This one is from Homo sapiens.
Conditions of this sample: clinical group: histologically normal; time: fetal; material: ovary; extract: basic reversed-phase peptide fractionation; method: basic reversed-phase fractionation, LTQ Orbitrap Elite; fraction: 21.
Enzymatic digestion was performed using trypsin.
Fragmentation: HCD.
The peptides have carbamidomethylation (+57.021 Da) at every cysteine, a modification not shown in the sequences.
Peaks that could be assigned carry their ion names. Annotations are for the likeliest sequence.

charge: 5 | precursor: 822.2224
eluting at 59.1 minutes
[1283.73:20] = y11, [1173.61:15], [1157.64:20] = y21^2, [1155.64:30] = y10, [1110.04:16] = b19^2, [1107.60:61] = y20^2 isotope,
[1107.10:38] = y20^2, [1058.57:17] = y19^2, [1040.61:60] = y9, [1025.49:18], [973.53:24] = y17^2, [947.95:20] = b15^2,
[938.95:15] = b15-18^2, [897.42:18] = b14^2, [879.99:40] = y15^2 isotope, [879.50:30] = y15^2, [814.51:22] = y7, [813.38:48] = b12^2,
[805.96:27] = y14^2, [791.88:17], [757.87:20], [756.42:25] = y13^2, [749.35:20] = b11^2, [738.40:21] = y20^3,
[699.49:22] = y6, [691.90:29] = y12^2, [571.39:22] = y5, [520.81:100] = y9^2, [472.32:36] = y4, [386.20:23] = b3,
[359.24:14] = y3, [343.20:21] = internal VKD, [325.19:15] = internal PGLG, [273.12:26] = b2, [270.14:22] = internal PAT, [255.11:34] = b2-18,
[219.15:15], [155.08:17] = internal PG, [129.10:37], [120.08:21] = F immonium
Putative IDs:
1) [Carbamyl]-TQLYDKQREEYQPATPGLGMFVEVKDPEDKVILAR | almost certain
Molecular formula: C182H288N48O58S; Explained intensity: 89%; Source protein: Transmembrane emp24 domain-containing protein 9 (TMED9, Q9BVK6); Location: 66-100; Taxon: Homo sapiens; Residues the ladder does not order: T1-Q2, Y4-Y11, P13-A14, G17-L18, P27-E28, L33-R35